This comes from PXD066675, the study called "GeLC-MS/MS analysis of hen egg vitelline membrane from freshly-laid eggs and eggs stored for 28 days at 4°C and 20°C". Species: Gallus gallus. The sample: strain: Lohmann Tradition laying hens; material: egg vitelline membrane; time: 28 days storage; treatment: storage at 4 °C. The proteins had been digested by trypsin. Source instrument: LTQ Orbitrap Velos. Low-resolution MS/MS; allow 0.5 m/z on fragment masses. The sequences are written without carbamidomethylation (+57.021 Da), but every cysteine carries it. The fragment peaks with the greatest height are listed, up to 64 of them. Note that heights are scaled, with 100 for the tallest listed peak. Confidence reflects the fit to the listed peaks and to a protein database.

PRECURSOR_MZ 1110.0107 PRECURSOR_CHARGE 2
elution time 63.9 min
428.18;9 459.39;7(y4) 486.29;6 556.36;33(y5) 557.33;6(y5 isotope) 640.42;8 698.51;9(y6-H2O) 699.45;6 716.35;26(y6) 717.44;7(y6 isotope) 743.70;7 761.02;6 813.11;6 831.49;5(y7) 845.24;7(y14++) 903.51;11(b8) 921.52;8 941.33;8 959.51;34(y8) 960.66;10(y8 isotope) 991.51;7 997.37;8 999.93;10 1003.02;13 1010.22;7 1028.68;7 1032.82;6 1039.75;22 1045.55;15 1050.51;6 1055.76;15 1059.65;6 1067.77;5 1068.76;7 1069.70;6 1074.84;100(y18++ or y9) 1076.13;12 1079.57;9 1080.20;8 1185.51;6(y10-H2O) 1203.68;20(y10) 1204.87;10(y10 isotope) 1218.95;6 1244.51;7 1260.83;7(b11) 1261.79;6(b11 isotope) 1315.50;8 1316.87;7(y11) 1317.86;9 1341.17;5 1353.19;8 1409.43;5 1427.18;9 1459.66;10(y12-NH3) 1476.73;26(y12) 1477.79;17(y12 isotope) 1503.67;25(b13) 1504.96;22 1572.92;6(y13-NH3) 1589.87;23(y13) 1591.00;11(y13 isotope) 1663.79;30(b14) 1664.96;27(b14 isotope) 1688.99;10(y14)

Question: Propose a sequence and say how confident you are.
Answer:
1. AGECLVLCLEDKDCPPSQK - secure

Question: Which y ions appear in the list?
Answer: y4, y5, y6, y7, y8, y10, y11, y12, y13 and y14.

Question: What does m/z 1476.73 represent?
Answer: The identity of the m/z 1476.73 peak is y12: the last 12 residues (CLEDKDCPPSQK), charge 1+.

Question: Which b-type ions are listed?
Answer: b8, b11, b13 and b14.